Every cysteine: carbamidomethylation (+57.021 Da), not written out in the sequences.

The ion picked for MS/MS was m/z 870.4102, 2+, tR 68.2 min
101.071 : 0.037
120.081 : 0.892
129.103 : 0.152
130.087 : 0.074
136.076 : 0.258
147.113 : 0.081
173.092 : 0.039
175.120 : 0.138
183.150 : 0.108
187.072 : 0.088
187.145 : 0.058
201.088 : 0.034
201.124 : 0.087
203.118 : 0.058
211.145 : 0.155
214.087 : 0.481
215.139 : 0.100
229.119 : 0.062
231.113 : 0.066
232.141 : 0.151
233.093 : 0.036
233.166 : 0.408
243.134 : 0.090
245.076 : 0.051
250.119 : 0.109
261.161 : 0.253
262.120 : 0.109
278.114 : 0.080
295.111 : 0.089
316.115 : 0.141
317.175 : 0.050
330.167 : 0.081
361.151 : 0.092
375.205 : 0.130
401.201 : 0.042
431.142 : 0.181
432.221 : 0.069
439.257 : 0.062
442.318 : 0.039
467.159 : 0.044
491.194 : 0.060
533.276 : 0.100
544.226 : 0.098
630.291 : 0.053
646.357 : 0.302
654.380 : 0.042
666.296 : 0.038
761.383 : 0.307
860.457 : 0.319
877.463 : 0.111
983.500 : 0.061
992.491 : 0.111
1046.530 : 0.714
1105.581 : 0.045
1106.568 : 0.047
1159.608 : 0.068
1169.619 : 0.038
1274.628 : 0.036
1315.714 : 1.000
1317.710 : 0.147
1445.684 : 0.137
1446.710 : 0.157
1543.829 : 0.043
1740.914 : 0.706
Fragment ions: 175.120 y1 | 232.141 y2 | 432.221 y4 | 533.276 y5 | 646.357 y6 | 761.383 y7 | 860.457 y8 | 1046.530 y9 | 1159.608 y10 | 1445.684 y13 | 295.111 b2 | 467.159 b4 | 231.113 b2-CH4SO | 630.291 b6-CH4SO | 330.167 internal DLT | 401.201 internal DLTA | 120.081 imm. F
Proposed peptide: FM(ox)GDNIWVDLTAEGR (99%)
Theoretical neutral mass: 1738.7985 Da
Share of listed intensity explained: 36%
Bond coverage: 11 of 14
From protein: Lipoprotein (FUT82_13940, A0A0B7GWM5)
Precursor neutral mass: 1738.806 Da
Order not fixed by the main ion series: F1-M2, G3-D4, A12-E13
Probable second peptide in the scan: LFNYTLDAEDIPLLDSKEAESVK, 3+, precursor 870.78. Ions: 147.113 y1 | 261.161 b2 | 375.205 b3 | 877.463 y8 | 992.491 y9 | 1105.581 y10 | 1315.714 y12 | 1543.829 y14

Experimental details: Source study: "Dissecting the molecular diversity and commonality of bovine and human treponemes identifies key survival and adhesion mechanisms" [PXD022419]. Recorded for this sample: material: cell pellet. Cleaved with trypsin. Source instrument: Q Exactive.